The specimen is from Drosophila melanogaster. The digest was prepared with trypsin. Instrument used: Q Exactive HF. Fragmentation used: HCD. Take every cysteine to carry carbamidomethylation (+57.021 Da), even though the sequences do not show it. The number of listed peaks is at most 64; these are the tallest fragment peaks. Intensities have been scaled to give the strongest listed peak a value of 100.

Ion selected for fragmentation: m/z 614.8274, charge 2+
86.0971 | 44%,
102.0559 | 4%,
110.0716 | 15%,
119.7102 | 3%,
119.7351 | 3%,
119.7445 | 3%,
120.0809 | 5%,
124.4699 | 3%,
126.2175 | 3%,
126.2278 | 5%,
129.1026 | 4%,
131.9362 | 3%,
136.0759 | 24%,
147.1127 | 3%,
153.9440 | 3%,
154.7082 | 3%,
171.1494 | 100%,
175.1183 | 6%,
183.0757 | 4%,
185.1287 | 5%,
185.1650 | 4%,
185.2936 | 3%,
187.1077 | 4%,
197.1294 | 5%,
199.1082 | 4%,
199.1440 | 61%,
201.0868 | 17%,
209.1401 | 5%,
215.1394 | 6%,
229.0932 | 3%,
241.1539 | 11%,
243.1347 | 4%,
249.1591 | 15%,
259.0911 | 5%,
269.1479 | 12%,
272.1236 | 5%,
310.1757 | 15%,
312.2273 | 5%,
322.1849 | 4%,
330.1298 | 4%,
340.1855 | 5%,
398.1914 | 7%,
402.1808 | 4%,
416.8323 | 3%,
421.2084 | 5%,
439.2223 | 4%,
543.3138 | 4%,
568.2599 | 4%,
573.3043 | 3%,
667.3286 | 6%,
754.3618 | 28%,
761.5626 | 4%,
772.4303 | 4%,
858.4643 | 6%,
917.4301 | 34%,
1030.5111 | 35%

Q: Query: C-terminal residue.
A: That is lysine (K).

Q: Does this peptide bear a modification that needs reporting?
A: No, there is none to report.

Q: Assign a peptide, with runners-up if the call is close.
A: VVLYSVEEYK - 99%

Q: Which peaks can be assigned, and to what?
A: {"147.1127": "y1", "310.1757": "y2", "439.2223": "y3", "568.2599": "y4", "667.3286": "y5", "754.3618": "y6", "917.4301": "y7", "1030.5111": "y8", "199.1440": "b2", "312.2273": "b3", "129.1026": "y1-H2O", "421.2084": "y3-H2O", "772.4303": "b7-H2O", "171.1494": "a2", "187.1077": "int(SV)", "259.0911": "int(EE)", "86.0971": "imm L/I", "102.0559": "imm E", "136.0759": "imm Y"}

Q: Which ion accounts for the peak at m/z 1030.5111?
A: m/z 1030.5111 corresponds to y8, i.e. the last 8 residues (LYSVEEYK), charge 1+.